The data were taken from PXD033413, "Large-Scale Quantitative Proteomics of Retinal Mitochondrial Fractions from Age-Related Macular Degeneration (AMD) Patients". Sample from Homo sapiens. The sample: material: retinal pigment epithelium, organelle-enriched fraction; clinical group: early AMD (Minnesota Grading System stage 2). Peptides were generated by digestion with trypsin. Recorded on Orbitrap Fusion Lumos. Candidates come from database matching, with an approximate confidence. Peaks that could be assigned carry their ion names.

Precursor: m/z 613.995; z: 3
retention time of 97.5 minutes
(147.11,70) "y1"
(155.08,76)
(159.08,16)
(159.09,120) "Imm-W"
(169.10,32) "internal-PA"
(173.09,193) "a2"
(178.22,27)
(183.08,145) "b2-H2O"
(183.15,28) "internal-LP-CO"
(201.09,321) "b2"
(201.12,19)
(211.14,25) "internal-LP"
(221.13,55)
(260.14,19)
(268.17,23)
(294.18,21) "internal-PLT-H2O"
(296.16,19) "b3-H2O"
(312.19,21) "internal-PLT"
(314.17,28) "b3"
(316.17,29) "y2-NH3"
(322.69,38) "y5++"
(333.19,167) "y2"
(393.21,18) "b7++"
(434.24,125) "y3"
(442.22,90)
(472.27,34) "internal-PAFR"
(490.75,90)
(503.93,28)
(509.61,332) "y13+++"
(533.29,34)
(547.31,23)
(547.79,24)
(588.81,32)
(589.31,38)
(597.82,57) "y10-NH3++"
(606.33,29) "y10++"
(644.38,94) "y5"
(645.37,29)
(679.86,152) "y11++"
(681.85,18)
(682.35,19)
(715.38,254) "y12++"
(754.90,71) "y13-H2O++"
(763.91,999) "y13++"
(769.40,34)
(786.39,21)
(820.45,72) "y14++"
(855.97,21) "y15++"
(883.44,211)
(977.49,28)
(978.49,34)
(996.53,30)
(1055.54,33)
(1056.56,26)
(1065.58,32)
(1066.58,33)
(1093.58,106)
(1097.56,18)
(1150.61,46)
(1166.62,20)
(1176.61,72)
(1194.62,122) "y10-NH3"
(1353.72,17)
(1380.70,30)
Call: EALPAFRPEANPLTWK
Assignment confidence: firm
Other contenders: -
PTMs: none
Chemical formula: C86H130N22O23
Cleavages seen: 11 of 15
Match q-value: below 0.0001
Protein match: Alpha-aminoadipic semialdehyde synthase, mitochondrial (AASS, Q9UDR5)
Organism: Homo sapiens
Measured neutral mass: 1838.963 Da
Stretches of unproven order: P8-N11, P12-L13